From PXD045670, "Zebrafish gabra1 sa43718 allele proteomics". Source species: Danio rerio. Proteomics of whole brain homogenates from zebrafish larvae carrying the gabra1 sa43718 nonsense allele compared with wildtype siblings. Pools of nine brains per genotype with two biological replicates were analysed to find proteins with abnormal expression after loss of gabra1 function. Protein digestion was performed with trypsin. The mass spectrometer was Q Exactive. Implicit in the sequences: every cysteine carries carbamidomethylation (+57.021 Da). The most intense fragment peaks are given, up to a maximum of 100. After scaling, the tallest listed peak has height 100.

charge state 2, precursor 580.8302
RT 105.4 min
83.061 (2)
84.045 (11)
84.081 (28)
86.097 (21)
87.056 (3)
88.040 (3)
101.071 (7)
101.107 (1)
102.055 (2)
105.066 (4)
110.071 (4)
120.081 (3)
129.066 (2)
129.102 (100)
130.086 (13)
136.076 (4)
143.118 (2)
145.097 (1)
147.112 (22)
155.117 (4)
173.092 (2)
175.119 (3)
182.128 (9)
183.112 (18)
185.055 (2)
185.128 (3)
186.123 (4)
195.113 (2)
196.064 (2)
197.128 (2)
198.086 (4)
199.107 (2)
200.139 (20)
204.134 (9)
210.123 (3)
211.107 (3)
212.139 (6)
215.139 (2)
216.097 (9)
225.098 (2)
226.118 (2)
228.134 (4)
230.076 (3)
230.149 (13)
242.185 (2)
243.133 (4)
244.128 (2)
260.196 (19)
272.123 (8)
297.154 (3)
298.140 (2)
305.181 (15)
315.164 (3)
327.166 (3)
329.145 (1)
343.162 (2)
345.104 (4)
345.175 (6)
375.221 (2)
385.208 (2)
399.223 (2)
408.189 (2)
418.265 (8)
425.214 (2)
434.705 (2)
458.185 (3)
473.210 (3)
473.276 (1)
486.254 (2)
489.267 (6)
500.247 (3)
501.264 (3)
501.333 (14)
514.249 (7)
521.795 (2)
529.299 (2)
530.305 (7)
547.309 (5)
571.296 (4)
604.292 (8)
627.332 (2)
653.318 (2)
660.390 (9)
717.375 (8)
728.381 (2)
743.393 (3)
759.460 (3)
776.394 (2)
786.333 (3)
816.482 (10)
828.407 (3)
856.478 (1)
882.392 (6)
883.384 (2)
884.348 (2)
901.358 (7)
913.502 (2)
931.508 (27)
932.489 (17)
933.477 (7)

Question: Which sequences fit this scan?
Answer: TKDGVLEITGK
Conf.: very high, 99%

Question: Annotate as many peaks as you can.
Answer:
- E-H2O immonium, 84.045
- K-NH3 immonium, 84.081
- L/I immonium, 86.097
- D immonium, 88.040
- K immonium, 101.107
- E immonium, 102.055
- y1-H2O, 129.102
- y1-NH3, 130.086
- y1, 147.112
- y2-H2O, 186.123
- y2, 204.134
- b2-H2O, 212.139
- b2, 230.149
- int. DGV, 272.123
- y3, 305.181
- b3-H2O, 327.166
- b3, 345.175
- int. DGVL, 385.208
- int. GVLE, 399.223
- y4, 418.265
- b5, 501.264
- y10-NH3 2+, 521.795
- y5-H2O, 529.299
- y10 2+, 530.305
- y5, 547.309
- y6, 660.390
- b7, 743.393
- y7, 759.460
- y8, 816.482
- b8, 856.478
- y9-H2O, 913.502
- y9, 931.508